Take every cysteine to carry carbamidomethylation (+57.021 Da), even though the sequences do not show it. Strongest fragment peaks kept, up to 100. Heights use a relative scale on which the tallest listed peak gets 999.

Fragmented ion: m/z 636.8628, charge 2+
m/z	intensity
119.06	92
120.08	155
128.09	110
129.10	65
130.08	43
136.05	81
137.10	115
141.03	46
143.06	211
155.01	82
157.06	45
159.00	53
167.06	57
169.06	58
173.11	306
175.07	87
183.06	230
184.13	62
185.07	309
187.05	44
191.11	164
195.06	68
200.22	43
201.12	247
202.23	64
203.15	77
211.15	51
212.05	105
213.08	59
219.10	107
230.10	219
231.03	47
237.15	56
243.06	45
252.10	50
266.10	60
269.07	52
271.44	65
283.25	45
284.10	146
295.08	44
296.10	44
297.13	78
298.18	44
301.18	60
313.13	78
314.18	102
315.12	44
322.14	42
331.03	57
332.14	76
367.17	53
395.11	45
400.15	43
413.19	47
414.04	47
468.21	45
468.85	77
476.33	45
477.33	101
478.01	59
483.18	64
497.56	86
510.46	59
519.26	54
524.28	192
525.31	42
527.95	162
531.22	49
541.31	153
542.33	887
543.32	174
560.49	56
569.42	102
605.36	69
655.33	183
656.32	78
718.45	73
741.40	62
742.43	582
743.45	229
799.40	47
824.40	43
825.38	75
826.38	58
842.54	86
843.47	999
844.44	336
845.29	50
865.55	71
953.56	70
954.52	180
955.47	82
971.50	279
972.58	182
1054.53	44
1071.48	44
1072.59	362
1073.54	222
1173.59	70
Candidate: VTTQTSLPLFR[+10.0083], probability 0.99
Molecular formula: C51[13C]6H95N11[15N]4O17
Calculated mass: 1271.7113 Da
Mass error: -0.2 ppm
Bond coverage: 9 of 10
Species: Homo sapiens
Precursor neutral mass: 1271.711 Da
Order not fixed by the main ion series: P8-L9
Explained peaks: 185.07 (y1+) | 332.14 (y2+) | 542.33 (y4+) | 655.33 (y5+) | 742.43 (y6+) | 843.47 (y7+) | 971.50 (y8+) | 1072.59 (y9+) | 1173.59 (y10+) | 201.12 (b2+) | 531.22 (b5+) | 167.06 (y1-H2O+) | 314.18 (y2-H2O+) | 524.28 (y4-H2O+) | 825.38 (y7-H2O+) | 953.56 (y8-H2O+) | 954.52 (y8-NH3+) | 477.33 (y8-H2O++) | 1054.53 (y9-H2O+) | 527.95 (y9-H2O++) | 183.06 (b2-H2O+) | 284.10 (b3-H2O+) | 413.19 (b4-NH3+) | 1071.48 (b10-NH3+) | 173.11 (a2+) | 120.08 (imm F) | 543.32 (y4+ isotope) | 656.32 (y5+ isotope) | 743.45 (y6+ isotope) | 844.44 (y7+ isotope) | 955.47 (y8-NH3+ isotope) | 972.58 (y8+ isotope) | 1073.54 (y9+ isotope)

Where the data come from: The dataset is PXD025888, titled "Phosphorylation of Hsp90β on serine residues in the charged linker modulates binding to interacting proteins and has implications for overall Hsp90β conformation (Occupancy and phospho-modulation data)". The sample was sourced from Homo sapiens. Analysis was carried out on Orbitrap Fusion. Fragments were measured at unit resolution, so match them within 0.5 m/z.